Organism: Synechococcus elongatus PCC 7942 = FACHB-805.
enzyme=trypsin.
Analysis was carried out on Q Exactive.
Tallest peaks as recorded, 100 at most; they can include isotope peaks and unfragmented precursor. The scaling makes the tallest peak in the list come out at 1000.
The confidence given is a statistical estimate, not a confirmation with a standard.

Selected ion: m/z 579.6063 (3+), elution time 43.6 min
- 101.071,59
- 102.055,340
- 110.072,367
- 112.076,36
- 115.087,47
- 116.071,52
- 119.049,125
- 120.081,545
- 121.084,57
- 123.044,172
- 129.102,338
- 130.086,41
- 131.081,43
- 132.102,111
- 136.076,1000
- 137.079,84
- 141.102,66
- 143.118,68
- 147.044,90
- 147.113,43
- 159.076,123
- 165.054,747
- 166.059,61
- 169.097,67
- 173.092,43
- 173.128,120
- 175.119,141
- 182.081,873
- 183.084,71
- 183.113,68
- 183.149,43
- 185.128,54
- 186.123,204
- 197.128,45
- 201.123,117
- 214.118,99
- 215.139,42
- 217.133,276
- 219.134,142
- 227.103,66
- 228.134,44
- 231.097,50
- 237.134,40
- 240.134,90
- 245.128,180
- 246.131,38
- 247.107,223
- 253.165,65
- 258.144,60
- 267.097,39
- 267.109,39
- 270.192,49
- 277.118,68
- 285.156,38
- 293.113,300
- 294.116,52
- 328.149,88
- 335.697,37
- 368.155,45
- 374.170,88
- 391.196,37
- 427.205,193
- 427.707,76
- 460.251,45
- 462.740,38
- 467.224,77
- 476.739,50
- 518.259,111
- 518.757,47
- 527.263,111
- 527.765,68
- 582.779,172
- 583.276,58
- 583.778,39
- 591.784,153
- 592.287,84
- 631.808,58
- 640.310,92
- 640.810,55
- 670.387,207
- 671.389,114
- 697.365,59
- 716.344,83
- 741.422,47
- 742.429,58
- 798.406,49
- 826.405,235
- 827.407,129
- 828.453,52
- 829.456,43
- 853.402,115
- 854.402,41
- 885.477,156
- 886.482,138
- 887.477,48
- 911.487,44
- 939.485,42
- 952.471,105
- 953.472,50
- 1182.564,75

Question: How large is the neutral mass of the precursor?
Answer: With 1.00728 as the proton mass, (m/z − 1.00728) × 3 = 1735.797 Da.

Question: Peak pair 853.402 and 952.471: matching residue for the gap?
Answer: The step is 99.069; valine (V) has residue mass 99.068 and matches it.

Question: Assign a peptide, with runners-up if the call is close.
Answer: KEEVTEHVTEPFEY [99%]

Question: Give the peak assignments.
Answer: imm Y (136.076), y1 (182.081), imm F (120.081), imm H (110.072), imm E (102.055), y2-H2O (293.113), PF-CO internal (217.133), b7++ (427.205), PF internal (245.128), b10-H2O++ (582.779), b10++ (591.784), VT-CO internal (173.128), VT internal (201.123), b7 (853.402), b9++ (527.263), b9-H2O++ (518.259), b8 (952.471), b11++ (640.310), b2-H2O (240.134), TEP internal (328.149), EPF internal (374.170), b10++ 13C (592.287), imm Y 13C (137.079), b6 (716.344), VTEH internal (467.224), b7++ 13C (427.707), b10 (1182.564), y1 13C (183.084), FE internal (277.118), VT-H2O internal (183.113), b9++ 13C (527.765), EP internal (227.103), b2 (258.144), b10-H2O++ 13C (583.276), imm F 13C (121.084), b11++ 13C (640.810), y2-H2O 13C (294.116), b8++ (476.739), b8 13C (953.472), TE internal (231.097), b9-H2O++ 13C (518.757), TEH internal (368.155), b7 13C (854.402), HV internal (237.134), EH internal (267.109), b10-H2O++ 13C2 (583.778), PF internal 13C (246.131)

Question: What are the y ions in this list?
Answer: y1.